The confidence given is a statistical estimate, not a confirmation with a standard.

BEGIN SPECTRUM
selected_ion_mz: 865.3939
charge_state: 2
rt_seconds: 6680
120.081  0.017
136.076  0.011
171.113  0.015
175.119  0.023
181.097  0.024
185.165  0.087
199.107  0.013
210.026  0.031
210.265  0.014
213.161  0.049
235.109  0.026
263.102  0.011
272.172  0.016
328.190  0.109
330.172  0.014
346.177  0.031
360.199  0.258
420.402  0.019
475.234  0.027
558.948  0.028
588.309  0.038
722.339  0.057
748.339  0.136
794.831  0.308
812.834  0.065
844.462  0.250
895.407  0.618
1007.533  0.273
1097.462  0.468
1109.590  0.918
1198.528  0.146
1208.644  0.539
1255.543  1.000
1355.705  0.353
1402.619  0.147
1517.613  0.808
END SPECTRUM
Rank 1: VIDFGTSDFC(cam)LDGQR
Probability: 0.99
Next best: none close
Calculated mass: 1728.7777 Da
Backbone bonds with an ion: 10 of 14
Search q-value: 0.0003
Organism: Chlamydomonas reinhardtii
Observed mass: 1728.773 Da
Order taken from the database: V1-I2, F4-G5, S7-D8, G13-Q14
Ions assigned: imm F (120.081), y(1) (175.119), a(2) (185.165), b(2) (213.161), internal DF-CO (235.109), internal DF (263.102), b(3) (328.190), y(3) (360.199), y(4) (475.234), y(5) (588.309), y(6) (748.339), y(7) (895.407), y(9) (1097.462), y(10) (1198.528), b(11) (1255.543), y(12) (1402.619), y(13) (1517.613)

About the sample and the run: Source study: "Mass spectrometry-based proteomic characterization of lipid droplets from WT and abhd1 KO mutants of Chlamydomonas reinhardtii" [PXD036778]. Taxon: Chlamydomonas reinhardtii. Conditions of this sample: material: isolated lipid droplets; treatment: nitrogen starvation; genotype: wild type. The proteins were cleaved with trypsin. Tandem mass spectra were obtained on Q Exactive HF.